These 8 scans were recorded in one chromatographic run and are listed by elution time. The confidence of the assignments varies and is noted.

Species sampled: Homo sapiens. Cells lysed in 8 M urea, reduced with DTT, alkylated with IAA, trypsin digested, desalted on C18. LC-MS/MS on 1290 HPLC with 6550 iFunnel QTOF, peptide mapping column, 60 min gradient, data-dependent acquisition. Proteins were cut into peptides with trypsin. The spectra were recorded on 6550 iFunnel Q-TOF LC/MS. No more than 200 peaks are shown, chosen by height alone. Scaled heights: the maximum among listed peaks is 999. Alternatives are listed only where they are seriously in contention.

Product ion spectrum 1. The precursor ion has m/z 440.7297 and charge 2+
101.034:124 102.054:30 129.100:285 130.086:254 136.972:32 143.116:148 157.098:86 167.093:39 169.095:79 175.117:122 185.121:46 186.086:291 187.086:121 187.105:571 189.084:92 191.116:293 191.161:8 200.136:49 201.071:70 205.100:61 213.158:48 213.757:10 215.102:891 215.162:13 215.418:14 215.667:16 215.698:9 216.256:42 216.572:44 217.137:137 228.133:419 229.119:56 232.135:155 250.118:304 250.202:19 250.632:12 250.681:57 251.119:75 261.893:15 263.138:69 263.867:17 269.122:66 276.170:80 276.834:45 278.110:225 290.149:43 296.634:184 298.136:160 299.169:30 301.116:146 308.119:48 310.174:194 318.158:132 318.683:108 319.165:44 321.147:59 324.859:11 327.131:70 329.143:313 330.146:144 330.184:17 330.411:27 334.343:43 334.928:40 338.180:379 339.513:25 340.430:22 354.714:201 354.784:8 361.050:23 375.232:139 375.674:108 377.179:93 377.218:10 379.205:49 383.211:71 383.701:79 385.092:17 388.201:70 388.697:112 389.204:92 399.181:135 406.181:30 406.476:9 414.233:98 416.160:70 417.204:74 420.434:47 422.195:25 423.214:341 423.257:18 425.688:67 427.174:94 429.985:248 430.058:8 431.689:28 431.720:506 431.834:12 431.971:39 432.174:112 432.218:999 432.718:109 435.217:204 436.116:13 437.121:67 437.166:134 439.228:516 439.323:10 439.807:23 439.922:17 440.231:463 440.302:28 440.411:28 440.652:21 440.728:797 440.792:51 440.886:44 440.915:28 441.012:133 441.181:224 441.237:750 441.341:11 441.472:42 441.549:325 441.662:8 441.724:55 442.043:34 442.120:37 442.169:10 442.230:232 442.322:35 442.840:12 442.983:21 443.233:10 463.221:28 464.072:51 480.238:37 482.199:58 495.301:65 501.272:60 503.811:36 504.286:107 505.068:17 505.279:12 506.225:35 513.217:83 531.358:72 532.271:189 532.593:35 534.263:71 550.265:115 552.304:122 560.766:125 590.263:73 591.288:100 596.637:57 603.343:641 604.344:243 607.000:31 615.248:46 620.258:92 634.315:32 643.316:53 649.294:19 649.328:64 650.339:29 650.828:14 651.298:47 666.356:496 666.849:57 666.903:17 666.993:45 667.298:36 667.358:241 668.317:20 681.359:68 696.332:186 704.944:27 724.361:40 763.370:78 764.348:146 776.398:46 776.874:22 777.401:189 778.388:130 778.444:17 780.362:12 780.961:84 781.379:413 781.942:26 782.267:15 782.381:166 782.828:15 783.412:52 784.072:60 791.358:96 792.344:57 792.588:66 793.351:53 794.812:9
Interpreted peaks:
- 175.117: y1 +R
- 276.170: y2 +T
- 375.232: y3 +V
- 504.286: y4 +E
- 603.343: y5 +V
- 383.701: y6++ +Y
- 278.110: b2 +NY
- 377.179: b3 +V
- 506.225: b4 +E
- 250.118: a2
- 431.720: parent-H2O++
- 432.218: parent-NH3++
- 440.728: parent++
- 102.054: imm E
- 432.718: parent-NH3++ 13C
- 604.344: y5 13C
First choice: NYVEVTR [70%] or VDNLTYR [5%]
Another sequence also explains some of the peaks.
Precursor neutral mass: 879.445 Da

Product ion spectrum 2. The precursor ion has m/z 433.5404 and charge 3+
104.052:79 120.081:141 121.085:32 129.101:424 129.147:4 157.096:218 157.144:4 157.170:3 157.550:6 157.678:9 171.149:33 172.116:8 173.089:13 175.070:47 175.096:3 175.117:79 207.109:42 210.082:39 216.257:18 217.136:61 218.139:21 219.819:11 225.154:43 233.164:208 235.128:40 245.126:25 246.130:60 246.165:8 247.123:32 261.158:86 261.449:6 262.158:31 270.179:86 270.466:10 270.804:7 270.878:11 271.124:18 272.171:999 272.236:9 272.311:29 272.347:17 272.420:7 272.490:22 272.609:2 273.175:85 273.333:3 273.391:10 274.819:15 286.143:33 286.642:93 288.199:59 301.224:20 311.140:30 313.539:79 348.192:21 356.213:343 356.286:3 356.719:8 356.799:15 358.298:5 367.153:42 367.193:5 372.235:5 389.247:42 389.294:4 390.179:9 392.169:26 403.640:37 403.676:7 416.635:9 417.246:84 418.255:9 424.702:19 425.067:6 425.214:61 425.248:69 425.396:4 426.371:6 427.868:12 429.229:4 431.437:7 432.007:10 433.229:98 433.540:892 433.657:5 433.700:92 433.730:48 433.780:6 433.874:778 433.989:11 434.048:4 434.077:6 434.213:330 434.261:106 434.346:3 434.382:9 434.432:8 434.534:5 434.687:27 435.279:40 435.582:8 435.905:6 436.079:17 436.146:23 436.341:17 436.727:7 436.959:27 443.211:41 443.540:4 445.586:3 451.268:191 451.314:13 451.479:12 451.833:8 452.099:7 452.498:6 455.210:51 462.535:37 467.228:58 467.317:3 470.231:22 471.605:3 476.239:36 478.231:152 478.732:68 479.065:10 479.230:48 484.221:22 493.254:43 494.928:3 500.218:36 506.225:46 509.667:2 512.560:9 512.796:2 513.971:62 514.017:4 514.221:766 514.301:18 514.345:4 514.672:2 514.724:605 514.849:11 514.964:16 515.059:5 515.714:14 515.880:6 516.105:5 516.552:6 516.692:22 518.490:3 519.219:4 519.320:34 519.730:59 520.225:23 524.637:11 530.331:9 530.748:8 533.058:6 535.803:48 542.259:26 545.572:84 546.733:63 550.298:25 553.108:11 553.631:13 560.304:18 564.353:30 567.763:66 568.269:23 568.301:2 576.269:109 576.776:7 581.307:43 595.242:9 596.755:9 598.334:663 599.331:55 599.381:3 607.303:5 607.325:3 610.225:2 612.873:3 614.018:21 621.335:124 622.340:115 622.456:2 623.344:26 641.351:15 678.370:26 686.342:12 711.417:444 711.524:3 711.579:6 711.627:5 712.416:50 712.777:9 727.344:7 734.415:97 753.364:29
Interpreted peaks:
- 175.117: y1 +R
- 272.171: y2 +P
- 286.642: y5++ +QGD
- 519.730: y9++
- 576.269: y10++ +L
- 261.158: b2 +FL
- 348.192: b3 +S
- 727.344: b6 +LD(+37.95)L
- 567.763: y10-NH3++
- 233.164: a2
- 427.868: parent-NH3+++
- 433.540: parent+++
- 120.081: imm F
- 121.085: imm F 13C
- 262.158: b2 13C
- 568.269: y10-NH3++ 13C
- 576.776: y10++ 13C
First choice: FLSLDLQGDPR with a calcium ion in place of two protons (+37.947 Da) (unlocalised) [90%]
Precursor neutral mass: 1297.599 Da

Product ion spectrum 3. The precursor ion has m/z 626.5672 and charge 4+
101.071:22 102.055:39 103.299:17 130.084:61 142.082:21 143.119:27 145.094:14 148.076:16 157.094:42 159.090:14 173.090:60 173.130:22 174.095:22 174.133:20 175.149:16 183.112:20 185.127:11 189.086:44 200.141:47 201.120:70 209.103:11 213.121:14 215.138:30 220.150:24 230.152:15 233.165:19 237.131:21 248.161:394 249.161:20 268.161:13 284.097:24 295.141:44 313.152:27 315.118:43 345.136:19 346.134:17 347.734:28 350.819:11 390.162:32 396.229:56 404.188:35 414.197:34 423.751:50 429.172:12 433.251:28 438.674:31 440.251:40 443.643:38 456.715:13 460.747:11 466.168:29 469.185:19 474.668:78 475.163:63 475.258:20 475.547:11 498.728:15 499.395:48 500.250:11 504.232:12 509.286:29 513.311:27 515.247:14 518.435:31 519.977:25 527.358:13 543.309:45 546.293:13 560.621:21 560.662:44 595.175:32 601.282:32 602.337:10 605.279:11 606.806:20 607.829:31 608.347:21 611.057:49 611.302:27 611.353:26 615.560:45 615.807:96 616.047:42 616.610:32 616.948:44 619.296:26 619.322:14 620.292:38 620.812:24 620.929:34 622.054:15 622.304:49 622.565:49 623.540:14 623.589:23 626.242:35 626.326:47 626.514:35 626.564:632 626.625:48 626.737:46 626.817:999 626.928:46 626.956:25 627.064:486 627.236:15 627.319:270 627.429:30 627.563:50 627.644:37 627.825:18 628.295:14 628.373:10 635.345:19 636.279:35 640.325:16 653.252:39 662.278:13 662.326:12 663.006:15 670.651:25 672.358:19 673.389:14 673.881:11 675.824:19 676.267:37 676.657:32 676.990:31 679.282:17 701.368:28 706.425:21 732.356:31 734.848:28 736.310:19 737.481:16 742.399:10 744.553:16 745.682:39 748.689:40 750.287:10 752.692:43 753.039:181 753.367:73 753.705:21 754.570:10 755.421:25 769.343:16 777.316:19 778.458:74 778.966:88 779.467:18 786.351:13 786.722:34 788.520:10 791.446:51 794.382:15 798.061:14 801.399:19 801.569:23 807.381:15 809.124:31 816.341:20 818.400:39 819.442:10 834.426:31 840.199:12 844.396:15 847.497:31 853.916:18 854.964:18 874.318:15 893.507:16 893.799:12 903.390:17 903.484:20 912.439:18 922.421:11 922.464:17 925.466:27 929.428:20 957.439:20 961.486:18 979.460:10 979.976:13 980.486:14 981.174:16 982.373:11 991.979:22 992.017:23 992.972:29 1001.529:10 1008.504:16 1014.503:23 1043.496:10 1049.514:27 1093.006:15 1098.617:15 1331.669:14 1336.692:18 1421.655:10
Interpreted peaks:
- 248.161: y2 +TK
- 673.389: y12++
- 778.458: y14++ +PI
- 854.964: y15++ +D(+37.96)
- 801.399: y22+++
- 173.090: b2 +TA
- 844.396: b15++
- 929.428: b17++ +VA
- 1014.503: b19++ +VA
- 130.084: y1-NH3
- 230.152: y2-H2O
- 628.373: y6-H2O
- 608.347: y11-NH3++
- 925.466: y17-NH3++
- 145.094: a2
- 622.054: parent-H2O++++
- 622.304: parent-NH3++++
- 626.564: parent++++
- 102.055: imm E
- 626.817: parent++++ 13C
- 627.064: parent++++ 13C2
- 627.319: parent++++ 13C3
- 778.966: y14++ 13C
- 779.467: y14++ 13C2
First choice: TATESFASDPILYRPVAVALDTK with a potassium ion in place of a proton (+37.956 Da); the site is not settled [25%]
Precursor neutral mass: 2502.240 Da

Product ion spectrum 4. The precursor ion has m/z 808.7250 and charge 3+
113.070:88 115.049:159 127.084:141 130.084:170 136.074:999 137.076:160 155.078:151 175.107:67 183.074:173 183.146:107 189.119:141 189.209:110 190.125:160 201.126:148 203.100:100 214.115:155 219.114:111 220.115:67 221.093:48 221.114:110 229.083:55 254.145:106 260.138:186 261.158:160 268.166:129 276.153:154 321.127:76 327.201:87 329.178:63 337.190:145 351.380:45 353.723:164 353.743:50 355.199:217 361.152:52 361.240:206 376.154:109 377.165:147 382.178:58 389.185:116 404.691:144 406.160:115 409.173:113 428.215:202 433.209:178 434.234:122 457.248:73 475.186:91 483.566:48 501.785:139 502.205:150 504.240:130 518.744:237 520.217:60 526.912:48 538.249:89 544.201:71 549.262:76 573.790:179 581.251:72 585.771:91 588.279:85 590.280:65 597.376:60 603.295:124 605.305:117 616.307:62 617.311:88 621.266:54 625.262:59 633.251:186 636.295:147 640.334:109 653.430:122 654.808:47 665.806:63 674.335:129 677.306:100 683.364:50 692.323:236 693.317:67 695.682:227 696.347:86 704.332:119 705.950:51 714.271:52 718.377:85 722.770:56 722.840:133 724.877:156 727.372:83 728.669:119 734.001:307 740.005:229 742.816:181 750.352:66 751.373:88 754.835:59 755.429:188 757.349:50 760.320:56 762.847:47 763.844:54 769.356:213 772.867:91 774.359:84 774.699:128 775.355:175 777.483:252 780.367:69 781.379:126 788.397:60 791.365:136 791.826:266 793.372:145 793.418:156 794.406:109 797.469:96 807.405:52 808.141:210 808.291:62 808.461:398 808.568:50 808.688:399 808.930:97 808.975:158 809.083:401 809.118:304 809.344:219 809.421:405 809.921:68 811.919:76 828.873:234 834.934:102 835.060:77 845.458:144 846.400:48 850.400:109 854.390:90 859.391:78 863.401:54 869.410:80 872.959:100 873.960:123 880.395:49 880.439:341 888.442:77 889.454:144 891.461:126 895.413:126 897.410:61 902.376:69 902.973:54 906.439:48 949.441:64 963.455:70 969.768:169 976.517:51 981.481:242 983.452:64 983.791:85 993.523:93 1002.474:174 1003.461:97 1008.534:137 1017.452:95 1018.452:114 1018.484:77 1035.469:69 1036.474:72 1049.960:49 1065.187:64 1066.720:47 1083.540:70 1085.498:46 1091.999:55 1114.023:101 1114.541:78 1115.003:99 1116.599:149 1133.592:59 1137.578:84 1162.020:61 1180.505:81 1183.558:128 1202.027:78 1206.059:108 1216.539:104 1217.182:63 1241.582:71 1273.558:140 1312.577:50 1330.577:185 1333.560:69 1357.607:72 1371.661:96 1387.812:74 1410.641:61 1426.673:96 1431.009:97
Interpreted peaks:
- 189.119: y2 +LG
- 276.153: y3 +S
- 696.347: y7
- 793.418: y8 +P
- 880.439: y9 +S
- 981.481: y10 +T
- 1371.661: y14
- 203.100: b2 +TT
- 581.251: b6
- 895.413: b10
- 1216.539: b13 +SAY
- 1273.558: b14 +G
- 1330.577: b15 +G
- 963.455: y10-H2O
- 1133.592: y12-H2O
- 1035.469: b12-H2O
- 1312.577: b15-H2O
- 175.107: a2
- 136.074: imm Y
- 137.076: imm Y 13C
- 1036.474: b12-H2O 13C
First choice: TTSGYAGGLSSAYGGLTSPGLSYSLG [90%]
Bonds covered: 13 of 25
Precursor neutral mass: 2423.153 Da

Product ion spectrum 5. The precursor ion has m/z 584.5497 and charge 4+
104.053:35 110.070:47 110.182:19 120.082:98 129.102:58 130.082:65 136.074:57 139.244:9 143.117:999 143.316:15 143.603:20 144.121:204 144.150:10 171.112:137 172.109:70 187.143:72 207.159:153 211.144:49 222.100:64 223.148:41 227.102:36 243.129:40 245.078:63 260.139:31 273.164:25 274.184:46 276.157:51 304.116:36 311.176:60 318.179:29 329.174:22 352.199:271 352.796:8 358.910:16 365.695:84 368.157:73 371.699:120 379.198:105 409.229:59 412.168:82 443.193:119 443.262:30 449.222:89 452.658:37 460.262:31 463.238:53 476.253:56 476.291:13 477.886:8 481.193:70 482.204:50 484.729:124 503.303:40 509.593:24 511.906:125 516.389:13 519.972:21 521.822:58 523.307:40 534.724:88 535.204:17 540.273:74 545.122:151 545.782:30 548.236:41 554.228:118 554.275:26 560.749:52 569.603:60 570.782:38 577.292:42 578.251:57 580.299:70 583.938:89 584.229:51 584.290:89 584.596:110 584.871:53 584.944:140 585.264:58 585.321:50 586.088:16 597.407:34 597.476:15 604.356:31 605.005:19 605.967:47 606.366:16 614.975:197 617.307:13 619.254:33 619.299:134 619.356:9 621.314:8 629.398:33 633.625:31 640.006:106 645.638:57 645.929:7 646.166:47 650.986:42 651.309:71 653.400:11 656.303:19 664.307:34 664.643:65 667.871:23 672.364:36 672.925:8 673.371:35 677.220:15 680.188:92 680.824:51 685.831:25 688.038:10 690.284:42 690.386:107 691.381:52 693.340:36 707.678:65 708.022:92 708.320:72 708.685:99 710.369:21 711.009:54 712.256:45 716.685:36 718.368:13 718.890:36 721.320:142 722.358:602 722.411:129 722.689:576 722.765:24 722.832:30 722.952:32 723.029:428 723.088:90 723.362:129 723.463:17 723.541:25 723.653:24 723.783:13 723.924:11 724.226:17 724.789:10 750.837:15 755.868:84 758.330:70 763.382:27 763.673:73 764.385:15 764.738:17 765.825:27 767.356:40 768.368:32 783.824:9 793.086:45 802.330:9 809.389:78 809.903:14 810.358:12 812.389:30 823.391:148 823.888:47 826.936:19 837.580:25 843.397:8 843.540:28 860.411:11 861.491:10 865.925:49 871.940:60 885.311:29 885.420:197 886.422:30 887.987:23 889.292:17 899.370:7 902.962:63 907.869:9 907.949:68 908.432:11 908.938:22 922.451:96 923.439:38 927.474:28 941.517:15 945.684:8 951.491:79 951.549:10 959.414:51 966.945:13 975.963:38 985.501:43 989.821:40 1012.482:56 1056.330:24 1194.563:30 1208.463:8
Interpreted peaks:
- 379.198: y3 +TMK
- 476.253: y4 +P
- 577.292: y5 +T
- 690.386: y6 +L
- 718.890: y13++
- 975.963: y17++
- 650.986: y17+++
- 722.358: y19+++ +TL
- 171.112: b2 +GI
- 619.356: b6
- 823.391: b15++
- 129.102: y1-H2O
- 260.139: y2-H2O
- 672.364: y6-H2O
- 710.369: y13-NH3++
- 966.945: y17-H2O++
- 758.330: b14-NH3++
- 143.117: a2
- 580.299: parent-NH3++++
- 352.199: internal-TLH
- 104.053: imm M
- 110.070: imm H
- 120.082: imm F
- 144.121: a2 13C
- 722.689: y19+++ 13C
- 823.888: b15++ 13C
First choice: GITLHPELFSIDNGLLTPTMK, carrying a potassium ion in place of a proton (+37.956 Da) at an undetermined site [35%]
Precursor neutral mass: 2334.170 Da

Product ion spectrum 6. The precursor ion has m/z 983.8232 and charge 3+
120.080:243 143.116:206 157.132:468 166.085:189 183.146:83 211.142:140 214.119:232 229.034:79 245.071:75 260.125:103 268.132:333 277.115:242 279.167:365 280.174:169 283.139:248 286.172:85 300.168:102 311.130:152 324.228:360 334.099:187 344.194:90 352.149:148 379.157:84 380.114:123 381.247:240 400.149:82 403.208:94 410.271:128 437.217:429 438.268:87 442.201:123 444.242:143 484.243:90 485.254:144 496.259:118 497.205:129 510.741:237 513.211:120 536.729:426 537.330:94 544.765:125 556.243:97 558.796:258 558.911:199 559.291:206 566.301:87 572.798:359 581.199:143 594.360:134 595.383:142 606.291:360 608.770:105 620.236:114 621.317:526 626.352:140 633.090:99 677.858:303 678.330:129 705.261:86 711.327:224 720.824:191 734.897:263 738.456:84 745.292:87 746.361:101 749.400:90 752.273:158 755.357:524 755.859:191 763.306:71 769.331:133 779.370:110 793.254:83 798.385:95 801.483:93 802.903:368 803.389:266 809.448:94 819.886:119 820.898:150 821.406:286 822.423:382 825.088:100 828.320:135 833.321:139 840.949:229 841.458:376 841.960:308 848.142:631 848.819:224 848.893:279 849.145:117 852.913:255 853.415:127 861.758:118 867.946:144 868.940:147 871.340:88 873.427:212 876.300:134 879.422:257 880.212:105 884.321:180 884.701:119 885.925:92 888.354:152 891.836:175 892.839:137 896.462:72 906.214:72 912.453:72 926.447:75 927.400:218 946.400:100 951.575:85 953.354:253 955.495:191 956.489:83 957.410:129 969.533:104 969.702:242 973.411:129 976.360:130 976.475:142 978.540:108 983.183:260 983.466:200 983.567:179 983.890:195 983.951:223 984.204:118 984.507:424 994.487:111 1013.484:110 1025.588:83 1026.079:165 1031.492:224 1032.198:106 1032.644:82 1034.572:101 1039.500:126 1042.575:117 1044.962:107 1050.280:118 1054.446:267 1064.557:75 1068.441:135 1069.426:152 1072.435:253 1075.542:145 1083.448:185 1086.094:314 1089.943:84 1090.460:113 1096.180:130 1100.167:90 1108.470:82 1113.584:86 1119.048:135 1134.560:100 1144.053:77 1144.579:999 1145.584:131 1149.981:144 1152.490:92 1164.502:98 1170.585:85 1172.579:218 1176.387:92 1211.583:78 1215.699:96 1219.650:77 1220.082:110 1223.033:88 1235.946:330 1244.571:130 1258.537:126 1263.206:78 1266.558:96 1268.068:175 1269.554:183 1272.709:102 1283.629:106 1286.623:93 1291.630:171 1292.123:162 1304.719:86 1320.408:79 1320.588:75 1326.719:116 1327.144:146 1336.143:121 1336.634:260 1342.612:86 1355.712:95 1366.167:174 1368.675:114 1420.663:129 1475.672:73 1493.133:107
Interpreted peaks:
- 166.085: y1 +F
- 279.167: y2 +L
- 1269.554: y12
- 485.254: b4
- 873.427: b8
- 437.217: b8++
- 1031.492: b10 +TG
- 1144.579: b11 +I
- 572.798: b11++
- 621.317: b12++ +P
- 677.858: b13++ +I
- 840.949: b16++ +INV
- 1336.143: b26++
- 678.330: y7-H2O
- 1013.484: b10-H2O
- 1119.048: b21-NH3++
- 1291.630: b25-H2O++
- 1327.144: b26-H2O++
- 157.132: a2
- 260.125: internal-STA
- 286.172: internal-TAL
- 324.228: internal-IPI
- 381.247: internal-GIPI
- 438.268: internal-PIIN
- 442.201: internal-NVNN
- 120.080: imm F
- 1145.584: b11 13C
- 1292.123: b25-H2O++ 13C
- 1336.634: b26++ 13C
First choice: AIYHSLGMTGIPIINVNNNC(+57.02)ATGSTALF [90%]
Bonds covered: 9 of 27
Precursor neutral mass: 2948.448 Da

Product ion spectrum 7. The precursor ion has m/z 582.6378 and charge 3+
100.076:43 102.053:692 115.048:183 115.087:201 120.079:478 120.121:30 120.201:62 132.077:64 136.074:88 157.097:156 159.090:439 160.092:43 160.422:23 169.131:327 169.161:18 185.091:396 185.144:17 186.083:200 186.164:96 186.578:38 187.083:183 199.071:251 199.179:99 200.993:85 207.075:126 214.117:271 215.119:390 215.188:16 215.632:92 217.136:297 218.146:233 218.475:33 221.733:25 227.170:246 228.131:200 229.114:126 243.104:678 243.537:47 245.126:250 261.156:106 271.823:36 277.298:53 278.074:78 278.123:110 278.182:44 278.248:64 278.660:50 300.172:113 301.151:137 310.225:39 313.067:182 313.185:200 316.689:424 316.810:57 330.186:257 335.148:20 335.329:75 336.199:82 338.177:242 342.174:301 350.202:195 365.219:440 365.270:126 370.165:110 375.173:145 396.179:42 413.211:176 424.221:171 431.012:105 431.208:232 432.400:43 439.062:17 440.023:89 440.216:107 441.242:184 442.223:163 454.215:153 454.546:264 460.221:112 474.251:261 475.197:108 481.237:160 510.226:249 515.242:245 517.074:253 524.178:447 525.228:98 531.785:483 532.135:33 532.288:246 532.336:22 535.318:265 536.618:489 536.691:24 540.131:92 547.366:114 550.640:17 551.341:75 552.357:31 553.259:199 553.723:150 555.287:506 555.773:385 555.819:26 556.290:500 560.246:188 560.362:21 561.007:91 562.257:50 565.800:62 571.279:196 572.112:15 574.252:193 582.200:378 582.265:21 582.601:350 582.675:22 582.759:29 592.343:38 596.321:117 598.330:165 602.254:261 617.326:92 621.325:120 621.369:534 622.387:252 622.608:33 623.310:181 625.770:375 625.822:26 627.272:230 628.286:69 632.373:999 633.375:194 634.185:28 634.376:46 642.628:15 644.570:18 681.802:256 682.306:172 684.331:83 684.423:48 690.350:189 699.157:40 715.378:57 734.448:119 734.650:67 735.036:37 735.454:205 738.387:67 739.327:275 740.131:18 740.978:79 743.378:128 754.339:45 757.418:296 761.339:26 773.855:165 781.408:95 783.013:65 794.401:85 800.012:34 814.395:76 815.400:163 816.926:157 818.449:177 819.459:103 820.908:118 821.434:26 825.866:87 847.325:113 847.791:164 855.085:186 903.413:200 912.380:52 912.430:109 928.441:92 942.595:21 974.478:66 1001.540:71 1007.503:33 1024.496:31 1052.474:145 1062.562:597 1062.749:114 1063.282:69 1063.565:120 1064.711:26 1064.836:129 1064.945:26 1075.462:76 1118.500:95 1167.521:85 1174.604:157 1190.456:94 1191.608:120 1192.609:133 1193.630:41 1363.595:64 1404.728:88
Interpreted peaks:
- 218.146: y2 +AK
- 365.219: y3 +F
- 535.318: y5 +GL
- 632.373: y6 +P
- 316.689: y6++
- 818.449: y7 +W
- 1062.562: y9 +PF
- 531.785: y9++
- 1191.608: y10 +E
- 596.321: y10++
- 1404.728: y12 +NV
- 115.048: b1 +(+43.01)-A
- 186.083: b2 +A
- 243.104: b3 +G
- 342.174: b4 +V
- 555.287: b6 +NV
- 684.331: b7 +E
- 928.441: b9 +PF
- 1174.604: y10-NH3
- 743.378: y13-H2O++
- 228.131: internal-AGV
- 313.185: internal-VNV
- 442.223: internal-VNVE
- 560.246: internal-EPFW
- 102.053: imm E
- 120.079: imm F
- 159.090: imm W
- 160.092: imm W 13C
- 532.288: y9++ 13C
- 633.375: y6 13C
- 634.376: y6 13C2
- 819.459: y7 13C
- 1063.565: y9 13C
- 1192.609: y10 13C
First choice: (+43.01)-AAGVNVEPFWPGLFAK [85%]
Bonds covered: 11 of 15
Precursor neutral mass: 1744.892 Da

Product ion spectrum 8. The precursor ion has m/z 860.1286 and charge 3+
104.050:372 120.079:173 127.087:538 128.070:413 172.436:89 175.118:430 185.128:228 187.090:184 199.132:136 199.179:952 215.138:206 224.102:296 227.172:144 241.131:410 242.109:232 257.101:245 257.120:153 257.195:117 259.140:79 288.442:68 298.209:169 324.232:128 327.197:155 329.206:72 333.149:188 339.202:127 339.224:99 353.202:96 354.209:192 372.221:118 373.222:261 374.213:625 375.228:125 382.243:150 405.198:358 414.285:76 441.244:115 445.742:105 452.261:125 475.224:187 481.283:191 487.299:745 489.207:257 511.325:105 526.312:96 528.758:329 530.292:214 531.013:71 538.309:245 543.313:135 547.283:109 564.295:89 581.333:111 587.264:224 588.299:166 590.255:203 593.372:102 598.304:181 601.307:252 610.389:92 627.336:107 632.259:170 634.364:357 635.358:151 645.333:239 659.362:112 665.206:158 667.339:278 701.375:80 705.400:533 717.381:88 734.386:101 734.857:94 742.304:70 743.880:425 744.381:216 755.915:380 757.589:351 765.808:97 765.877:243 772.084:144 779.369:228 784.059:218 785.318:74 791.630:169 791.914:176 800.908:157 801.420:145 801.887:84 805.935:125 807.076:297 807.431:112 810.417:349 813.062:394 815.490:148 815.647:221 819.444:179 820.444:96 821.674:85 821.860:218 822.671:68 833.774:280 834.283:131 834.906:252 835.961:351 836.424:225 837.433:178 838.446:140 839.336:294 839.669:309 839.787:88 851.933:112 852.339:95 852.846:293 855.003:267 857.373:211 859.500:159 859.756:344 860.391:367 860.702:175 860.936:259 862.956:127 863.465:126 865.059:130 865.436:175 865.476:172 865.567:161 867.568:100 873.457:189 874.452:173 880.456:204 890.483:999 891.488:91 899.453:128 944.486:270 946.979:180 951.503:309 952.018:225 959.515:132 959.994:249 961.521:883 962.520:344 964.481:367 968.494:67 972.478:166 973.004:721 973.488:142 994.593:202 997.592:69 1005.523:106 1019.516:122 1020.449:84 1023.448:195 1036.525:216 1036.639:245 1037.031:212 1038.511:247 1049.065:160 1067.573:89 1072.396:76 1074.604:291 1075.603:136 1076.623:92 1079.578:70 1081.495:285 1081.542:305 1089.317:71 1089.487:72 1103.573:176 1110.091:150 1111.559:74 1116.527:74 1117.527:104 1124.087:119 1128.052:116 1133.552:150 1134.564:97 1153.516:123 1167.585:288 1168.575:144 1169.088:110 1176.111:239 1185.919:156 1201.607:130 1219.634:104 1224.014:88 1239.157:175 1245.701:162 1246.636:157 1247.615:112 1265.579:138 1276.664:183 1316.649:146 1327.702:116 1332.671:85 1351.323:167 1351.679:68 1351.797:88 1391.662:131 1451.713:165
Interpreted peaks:
- 175.118: y1 +R
- 374.213: y3 +AQ
- 487.299: y4 +L
- 634.364: y5 +F
- 705.400: y6 +A
- 353.202: y6++
- 819.444: y7 +N
- 890.483: y8 +A
- 445.742: y8++
- 961.521: y9 +A
- 1074.604: y10 +L
- 1245.701: y11 +K(+43.01)
- 227.172: b2 +IL
- 543.313: b5 +TTN
- 1133.552: b10
- 1246.636: b11 +L
- 880.456: b16++
- 973.004: b18++ +NA
- 873.457: y8-NH3
- 944.486: y9-NH3
- 1167.585: y21-H2O++
- 627.336: b6-NH3
- 899.453: b8-H2O
- 1116.527: b10-NH3
- 1316.649: b12-NH3
- 743.880: b13-H2O++
- 800.908: b14-NH3++
- 836.424: b15-NH3++
- 964.481: b18-NH3++
- 199.179: a2
- 372.221: internal-LSK(+43.01)
- 489.207: internal-NTWS
- 120.079: imm F
- 744.381: b13-H2O++ 13C
- 820.444: y7 13C
- 891.488: y8 13C
- 962.520: y9 13C
- 1075.603: y10 13C
- 1134.564: b10 13C
First choice: ILTTNTWSSELSK(+43.01)LAANAFLAQR [90%]
Bonds covered: 14 of 22
Precursor neutral mass: 2577.364 Da